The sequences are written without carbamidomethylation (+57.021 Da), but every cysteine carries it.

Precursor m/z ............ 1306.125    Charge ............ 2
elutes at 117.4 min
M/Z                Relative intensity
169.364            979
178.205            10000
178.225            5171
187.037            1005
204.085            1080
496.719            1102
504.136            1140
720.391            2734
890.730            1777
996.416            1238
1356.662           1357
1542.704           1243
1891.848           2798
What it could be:
#1 VREYYFAEAQVADFSDPEFISK (confidence 0.60)
#2 something unlisted (confidence 0.40)
Ions assigned:
y6: 720.391
b11: 1356.662
b13: 1542.704
b16: 1891.848

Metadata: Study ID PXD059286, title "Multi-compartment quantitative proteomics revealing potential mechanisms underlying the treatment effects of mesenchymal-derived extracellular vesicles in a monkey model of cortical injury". The sample derives from Macaca mulatta. Experimental condition: material: depleted plasma; health: cortical injury of primary motor cortex; time: 14 days after injury (before second infusion). The proteins were cleaved with trypsin. Instrument used: Orbitrap Fusion Lumos. Fragmentation used: HCD.